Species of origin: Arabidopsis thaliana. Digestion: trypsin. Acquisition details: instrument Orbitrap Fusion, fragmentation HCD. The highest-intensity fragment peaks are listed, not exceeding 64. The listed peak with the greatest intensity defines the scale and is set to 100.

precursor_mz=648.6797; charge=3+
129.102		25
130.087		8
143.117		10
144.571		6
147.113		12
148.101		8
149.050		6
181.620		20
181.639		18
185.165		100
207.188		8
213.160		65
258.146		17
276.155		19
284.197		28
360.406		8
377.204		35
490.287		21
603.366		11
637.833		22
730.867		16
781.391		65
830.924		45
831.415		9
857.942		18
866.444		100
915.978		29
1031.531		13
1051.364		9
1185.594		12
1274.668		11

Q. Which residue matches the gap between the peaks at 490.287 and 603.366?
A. For a gap of 113.079, the match is leucine or isoleucine (L/I), with residue mass 113.084.

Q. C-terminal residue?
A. The residue is lysine (K).

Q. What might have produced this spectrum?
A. IVAVTGEKDQDNALITEK, 0.99

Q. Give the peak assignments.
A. 129.102 = y1-H2O, 130.087 = y1-NH3, 147.113 = y1, 185.165 = a2, 213.160 = b2, 258.146 = y2-H2O, 276.155 = y2, 284.197 = b3, 377.204 = y3, 490.287 = y4, 603.366 = y5, 637.833 = y11^2, 730.867 = y13^2, 781.391 = y14^2, 830.924 = y15^2, 866.444 = y16^2, 915.978 = y17^2, 1031.531 = y9, 1274.668 = y11

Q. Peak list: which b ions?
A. b2 and b3.

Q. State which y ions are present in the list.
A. y1, y2, y3, y4, y5, y9, y11, y13, y14, y15, y16 and y17.